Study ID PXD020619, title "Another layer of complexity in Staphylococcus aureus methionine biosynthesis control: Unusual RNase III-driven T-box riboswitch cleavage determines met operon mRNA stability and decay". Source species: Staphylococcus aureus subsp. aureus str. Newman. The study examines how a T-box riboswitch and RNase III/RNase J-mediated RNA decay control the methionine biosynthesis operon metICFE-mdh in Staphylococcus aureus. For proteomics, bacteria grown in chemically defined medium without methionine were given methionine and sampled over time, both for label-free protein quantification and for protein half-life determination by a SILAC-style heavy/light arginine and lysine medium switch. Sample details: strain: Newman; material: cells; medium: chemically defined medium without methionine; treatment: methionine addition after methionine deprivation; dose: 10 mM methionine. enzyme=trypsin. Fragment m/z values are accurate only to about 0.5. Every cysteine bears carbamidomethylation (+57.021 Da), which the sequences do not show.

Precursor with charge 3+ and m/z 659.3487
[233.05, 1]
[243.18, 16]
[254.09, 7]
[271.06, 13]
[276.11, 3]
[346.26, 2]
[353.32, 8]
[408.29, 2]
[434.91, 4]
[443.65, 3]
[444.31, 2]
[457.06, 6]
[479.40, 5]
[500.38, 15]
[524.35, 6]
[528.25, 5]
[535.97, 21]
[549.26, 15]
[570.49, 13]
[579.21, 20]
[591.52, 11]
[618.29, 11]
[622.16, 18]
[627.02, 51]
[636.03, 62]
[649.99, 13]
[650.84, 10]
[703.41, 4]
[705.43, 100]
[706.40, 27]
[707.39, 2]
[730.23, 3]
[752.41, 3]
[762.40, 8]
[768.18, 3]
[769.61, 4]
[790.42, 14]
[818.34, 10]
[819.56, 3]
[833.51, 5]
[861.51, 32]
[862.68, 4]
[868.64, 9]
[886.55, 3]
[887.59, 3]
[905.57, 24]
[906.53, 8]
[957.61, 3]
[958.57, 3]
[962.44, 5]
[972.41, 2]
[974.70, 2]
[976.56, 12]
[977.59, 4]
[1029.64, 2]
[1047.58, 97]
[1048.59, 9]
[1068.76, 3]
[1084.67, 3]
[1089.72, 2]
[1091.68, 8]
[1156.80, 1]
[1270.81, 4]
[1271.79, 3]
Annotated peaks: 353.32: y7²⁺, 408.29: y4, 479.40: b4, 500.38: b8²⁺, 535.97: b9²⁺, 570.49: b10-H2O²⁺, 579.21: b10²⁺, 627.02: b11-H2O²⁺, 636.03: b11²⁺, 705.43: y7, 706.40: y7+i, 818.34: y8, 861.51: y16²⁺, 886.55: b7, 905.57: y9, 906.53: y9+i, 958.57: y10-H2O, 976.56: y10, 977.59: y10+i, 1089.72: y11, 1270.81: b11, 1271.79: b11+i
Ranking:
  RPKPDYELASIPTVSSSK with an M+1 precursor, 0.35
Precursor neutral mass: 1975.024 Da (M+1 peak)